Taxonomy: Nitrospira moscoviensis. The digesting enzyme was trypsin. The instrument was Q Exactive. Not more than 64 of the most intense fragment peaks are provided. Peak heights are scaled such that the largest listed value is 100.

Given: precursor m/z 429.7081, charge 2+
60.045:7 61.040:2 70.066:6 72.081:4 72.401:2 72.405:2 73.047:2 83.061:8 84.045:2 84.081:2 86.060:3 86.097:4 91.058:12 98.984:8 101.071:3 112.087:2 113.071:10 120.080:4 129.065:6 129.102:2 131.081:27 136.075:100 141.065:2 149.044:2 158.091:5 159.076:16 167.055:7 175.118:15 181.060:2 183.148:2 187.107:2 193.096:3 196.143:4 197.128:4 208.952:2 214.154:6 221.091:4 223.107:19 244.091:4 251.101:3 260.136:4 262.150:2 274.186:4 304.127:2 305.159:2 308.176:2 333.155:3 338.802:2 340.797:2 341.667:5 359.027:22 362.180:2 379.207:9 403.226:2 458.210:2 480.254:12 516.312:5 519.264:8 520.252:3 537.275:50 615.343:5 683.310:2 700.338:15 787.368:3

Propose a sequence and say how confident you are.
ASYGTGFR - very strong, 99%

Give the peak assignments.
[(60.05, "S immonium"), (112.09, "R-NH3 immonium"), (120.08, "F immonium"), (131.08, "a2"), (136.08, "Y immonium"), (141.07, "b2-H2O"), (158.09, "y1-NH3"), (159.08, "b2"), (175.12, "y1"), (193.10, "internal YG-CO"), (221.09, "internal YG"), (223.11, "internal SY-CO"), (251.10, "internal SY"), (260.14, "y5-H2O++"), (304.13, "b3-H2O"), (305.16, "y2-NH3"), (341.67, "y6-H2O++"), (362.18, "y3-NH3"), (379.21, "y3"), (480.25, "y4"), (519.26, "y5-H2O"), (520.25, "y5-NH3"), (537.28, "y5"), (683.31, "y6-NH3"), (700.34, "y6"), (787.37, "y7")]

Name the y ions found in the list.
y1, y3, y4, y5, y6 and y7.

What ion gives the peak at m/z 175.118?
m/z 175.118 is y1: the last residue (R), charge 1+.

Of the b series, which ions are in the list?
b2.

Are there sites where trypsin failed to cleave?
It has none.